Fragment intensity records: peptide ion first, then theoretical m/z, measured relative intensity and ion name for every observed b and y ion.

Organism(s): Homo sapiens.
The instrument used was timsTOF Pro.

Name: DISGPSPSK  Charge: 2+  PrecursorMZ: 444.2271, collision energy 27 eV
* 741.341 / 119 (b8)
* 659.336 / 999 (y7)
* 572.304 / 809 (y6)
* 557.257 / 635 (b6)
* 515.282 / 434 (y5)
* 418.230 / 516 (y4)
* 331.198 / 695 (y3)

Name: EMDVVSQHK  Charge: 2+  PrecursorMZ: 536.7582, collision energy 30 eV
* 943.467 / 185 (y8)
* 812.426 / 959 (y7)
* 697.399 / 346 (y6)
* 598.331 / 483 (y5)
* 499.262 / 427 (y4)
* 376.117 / 435 (b3)
* 284.172 / 999 (y2)

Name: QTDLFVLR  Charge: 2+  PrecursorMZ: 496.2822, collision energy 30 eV
* 863.499 / 872 (y7)
* 817.445 / 375 (b7)
* 762.451 / 834 (y6)
* 647.424 / 828 (y5)
* 534.340 / 999 (y4)
* 387.271 / 409 (y3)
* 288.203 / 397 (y2)